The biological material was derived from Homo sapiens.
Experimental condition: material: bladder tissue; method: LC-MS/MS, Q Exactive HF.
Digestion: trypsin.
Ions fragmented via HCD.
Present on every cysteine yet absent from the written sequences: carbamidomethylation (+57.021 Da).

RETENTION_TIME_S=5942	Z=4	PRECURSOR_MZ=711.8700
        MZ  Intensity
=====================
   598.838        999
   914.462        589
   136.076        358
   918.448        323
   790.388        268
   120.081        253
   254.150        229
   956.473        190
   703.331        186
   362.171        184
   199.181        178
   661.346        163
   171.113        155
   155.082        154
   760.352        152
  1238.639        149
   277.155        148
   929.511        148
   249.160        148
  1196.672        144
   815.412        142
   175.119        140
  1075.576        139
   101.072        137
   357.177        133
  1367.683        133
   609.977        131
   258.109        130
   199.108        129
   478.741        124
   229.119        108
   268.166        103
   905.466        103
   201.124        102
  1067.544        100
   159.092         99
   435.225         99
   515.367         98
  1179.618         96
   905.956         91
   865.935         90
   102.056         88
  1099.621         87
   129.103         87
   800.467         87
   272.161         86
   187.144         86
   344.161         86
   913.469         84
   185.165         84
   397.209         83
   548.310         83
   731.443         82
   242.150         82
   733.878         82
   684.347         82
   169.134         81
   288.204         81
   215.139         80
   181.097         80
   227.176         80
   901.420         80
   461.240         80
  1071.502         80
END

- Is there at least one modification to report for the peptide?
  The answer is no.

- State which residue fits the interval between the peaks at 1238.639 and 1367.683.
  The gap amounts to 129.044; the matching residue is glutamate (E) at residue mass 129.043.

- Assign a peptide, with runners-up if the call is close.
  GTLYIVEQIPTYVEYSEQTDVLRK - 99%

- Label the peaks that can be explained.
  515.367 is y4; 731.443 is y6 +TD; 1075.576 is y9 +SEQ; 1238.639 is y10 +Y; 1367.683 is y11 +E; 684.347 is y11(2+); 733.878 is y12(2+) +V; 815.412 is y13(2+) +Y; 865.935 is y14(2+) +T; 914.462 is y15(2+) +P; 609.977 is y15(3+); 272.161 is b3 +GTL; 435.225 is b4 +Y; 548.310 is b5 +I; 129.103 is y1-18; 905.956 is y15-17(2+); 254.150 is b3-18; 344.161 is int PTY-18; 357.177 is int VEQ; 362.171 is int PTY; 461.240 is int PTYV; 101.072 is imm(Q); 102.056 is imm(E); 136.076 is imm(Y)